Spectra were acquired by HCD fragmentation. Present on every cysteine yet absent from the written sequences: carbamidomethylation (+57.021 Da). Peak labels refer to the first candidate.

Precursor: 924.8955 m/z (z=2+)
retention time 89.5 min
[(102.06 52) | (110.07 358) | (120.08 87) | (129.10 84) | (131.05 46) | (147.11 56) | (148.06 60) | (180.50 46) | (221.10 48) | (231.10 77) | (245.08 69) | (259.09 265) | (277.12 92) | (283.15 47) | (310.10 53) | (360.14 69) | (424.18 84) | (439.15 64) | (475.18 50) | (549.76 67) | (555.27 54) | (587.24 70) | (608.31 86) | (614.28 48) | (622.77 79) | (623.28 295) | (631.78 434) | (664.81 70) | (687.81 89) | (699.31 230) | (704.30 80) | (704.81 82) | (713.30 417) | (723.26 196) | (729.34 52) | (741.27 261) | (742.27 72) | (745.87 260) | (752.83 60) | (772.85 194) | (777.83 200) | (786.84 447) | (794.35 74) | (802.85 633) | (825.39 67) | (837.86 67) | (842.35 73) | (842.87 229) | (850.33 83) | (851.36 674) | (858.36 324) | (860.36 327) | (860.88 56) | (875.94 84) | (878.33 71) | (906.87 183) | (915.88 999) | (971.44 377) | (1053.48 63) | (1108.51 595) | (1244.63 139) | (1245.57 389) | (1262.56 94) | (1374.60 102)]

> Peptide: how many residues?
Number of residues: 14.

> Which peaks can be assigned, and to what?
precursor-H2O²⁺ 915.88 | b(13)²⁺ 851.36 | y(12)²⁺ 802.85 | y(8) 1108.51 | b(12)²⁺ 786.84 | b(10)²⁺ 631.78 | b(11)²⁺ 713.30 | y(9) 1245.57 | y(7) 971.44 | Imm-H 110.07 | y(13)²⁺ 860.36 | y(6) 858.36 | y(9)²⁺ 623.28 | y(2)-H2O 259.09 | b(6) 741.27 | b(12)-H2O²⁺ 777.83 | b(6)-H2O 723.26 | y(10) 1374.60 | b(10) 1262.56 | y(10)²⁺ 687.81 | Imm-F 120.08 | y(3) 424.18 | a(7) 850.33 | b(11)-NH3²⁺ 704.81 | b(11)-H2O²⁺ 704.30 | b(10)-H2O²⁺ 622.77 | internal TE 231.10 | y(12)-NH3²⁺ 794.35 | b(13)-H2O²⁺ 842.35 | b(7) 878.33 | y(4) 587.24 | b(2) 245.08 | internal TEE 360.14 | y(1) 148.06 | a(1) 102.06 | y(9)-H2O²⁺ 614.28

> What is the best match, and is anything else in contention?
EDTEEHHLRDYFEE, near certain

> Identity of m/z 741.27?
The m/z 741.27 peak is b(6), meaning the first 6 residues (EDTEEH), charge 1+.

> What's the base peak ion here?
Peak m/z 915.88 -> precursor-H2O²⁺: the whole peptide after loss of water.

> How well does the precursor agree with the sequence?
The m/z calculates to 924.8872, so the error is +9.0 ppm.